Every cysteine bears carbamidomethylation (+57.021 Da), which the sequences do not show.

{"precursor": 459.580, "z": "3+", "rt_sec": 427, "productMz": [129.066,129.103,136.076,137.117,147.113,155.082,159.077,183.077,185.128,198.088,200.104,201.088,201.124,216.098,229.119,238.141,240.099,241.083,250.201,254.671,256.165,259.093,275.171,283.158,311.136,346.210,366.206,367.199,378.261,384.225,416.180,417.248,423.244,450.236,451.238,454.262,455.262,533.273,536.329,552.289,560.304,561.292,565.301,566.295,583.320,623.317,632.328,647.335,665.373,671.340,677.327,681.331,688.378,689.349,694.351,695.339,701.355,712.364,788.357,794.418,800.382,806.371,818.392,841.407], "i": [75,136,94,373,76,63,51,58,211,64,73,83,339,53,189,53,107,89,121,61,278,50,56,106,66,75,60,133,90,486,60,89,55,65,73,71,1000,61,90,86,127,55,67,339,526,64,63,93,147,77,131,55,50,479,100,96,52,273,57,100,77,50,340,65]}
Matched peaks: int(SA) = 159.077, int(AE-H2O) = 183.077, y1 = 185.128, int(QS-H2O) = 198.088, int(QA) = 200.104, int(AE) = 201.088, int(QS) = 216.098, int(EE-H2O) = 241.083, b2 = 250.201, y2 = 256.165, int(EE) = 259.093, y3-NH3 = 367.199, b3 = 378.261, y3 = 384.225, int(QSAE) = 416.180, int(K[+8.0142]QSA) = 423.244, y4 = 455.262, b5 = 536.329, b10-H2O^2 = 552.289, b10^2 = 561.292, y5-NH3 = 566.295, y5 = 583.320, y11-H2O^2 = 623.317, y11^2 = 632.328, b6 = 665.373, y6-H2O = 694.351, y6-NH3 = 695.339, y6 = 712.364, b7 = 794.418, y7 = 841.407
What it could be:
1) LK[+8.0142]QSAEEQAQAR[+10.0083]	99%
PTMs: a heavy SILAC label on K2 and a heavy SILAC label on R12
Formula: C43[13C]12H95N13[15N]6O21
Monoisotopic mass: 1375.7175 Da
Intensity explained: 56%
Cleavages seen: 10 of 11
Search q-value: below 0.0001
Protein: Plectin (PLEC, Q15149)
Protein positions: 2254-2265
Order taken from the database: S4-A5

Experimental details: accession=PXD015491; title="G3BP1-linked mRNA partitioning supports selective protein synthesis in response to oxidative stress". Organism of origin: Homo sapiens. Sample conditions: strain: PC-3; material: cells; extract: streptavidin pull-down of APEX-biotinylated proteins; silac mix: light empty-vector APEX control and heavy APEX-G3BP1. Proteins were proteolysed with trypsin. Data were collected with HCD fragmentation on Orbitrap Fusion Lumos.